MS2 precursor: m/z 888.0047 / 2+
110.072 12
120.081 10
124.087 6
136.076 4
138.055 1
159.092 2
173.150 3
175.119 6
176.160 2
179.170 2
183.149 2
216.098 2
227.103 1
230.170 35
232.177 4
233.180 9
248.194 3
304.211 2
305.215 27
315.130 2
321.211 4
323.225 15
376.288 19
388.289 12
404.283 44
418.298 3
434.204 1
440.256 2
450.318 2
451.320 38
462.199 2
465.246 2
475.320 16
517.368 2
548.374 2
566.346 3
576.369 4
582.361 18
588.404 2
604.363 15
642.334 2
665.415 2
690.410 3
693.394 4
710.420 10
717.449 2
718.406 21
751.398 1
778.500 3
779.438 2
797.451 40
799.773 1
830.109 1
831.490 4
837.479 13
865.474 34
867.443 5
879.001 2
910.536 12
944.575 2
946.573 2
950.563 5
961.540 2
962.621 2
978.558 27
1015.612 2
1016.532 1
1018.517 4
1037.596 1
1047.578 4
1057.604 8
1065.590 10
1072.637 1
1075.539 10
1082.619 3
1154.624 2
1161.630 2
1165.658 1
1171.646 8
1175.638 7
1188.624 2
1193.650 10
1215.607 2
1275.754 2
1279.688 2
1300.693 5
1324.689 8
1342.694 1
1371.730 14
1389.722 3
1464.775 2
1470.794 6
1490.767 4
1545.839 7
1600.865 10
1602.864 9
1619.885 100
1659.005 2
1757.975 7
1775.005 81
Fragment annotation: 451.320 y1 +K[TMTpro]; 582.361 y2 +M; 710.420 y3 +Q; 797.451 y4 +S; 910.536 y5 +I; 1057.604 y6 +F; 1171.646 y7 +N; 1300.693 y8 +E; 1371.730 y9 +A; 404.283 b1 +[TMTpro]-V; 475.320 b2 +A; 604.363 b3 +E; 718.406 b4 +N; 865.474 b5 +F; 978.558 b6 +I; 1065.590 b7 +S; 1193.650 b8 +Q; 1324.689 b9 +M; 693.394 y3-NH3; 779.438 y4-H2O; 1154.624 y7-NH3; 642.334 y8-NH3(2+); 961.540 b6-NH3; 1047.578 b7-H2O; 1175.638 b8-H2O; 376.288 a1; 576.369 a3; 690.410 a4; 837.479 a5; 950.563 a6; 1037.596 a7; 1165.658 a8; 879.001 precursor-H2O(2+); 1775.005 precursor; 216.098 internal SQ; 315.130 internal AEN; 462.199 internal AENF; 120.081 immonium F; 305.215 whole tag
Match: [TMTpro]-VAENFISQMK[TMTpro]
How sure: 0.99
Modifications: a TMTpro tag on the N-terminus and a TMTpro tag on K10
Calculated monoisotopic mass: 1773.9944 Da
Cleavages seen: 9 of 9
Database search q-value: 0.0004
Protein: Macrophage-capping protein (CAPG, A0A9F2QVP3)
Protein positions: 313-322
Precursor neutral mass: 1773.995 Da
Order not fixed by the main ion series: none

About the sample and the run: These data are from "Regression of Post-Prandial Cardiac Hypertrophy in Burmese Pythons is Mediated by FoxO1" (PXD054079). Sample species: Python bivittatus. Experimental condition: material: heart ventricle tissue; mixed: pooled feeding timepoints (TMT multiplex). The protease here was trypsin. Instrument of acquisition: Q Exactive HF-X. Fragments with a clear isotope pattern were recalculated as singly charged ions.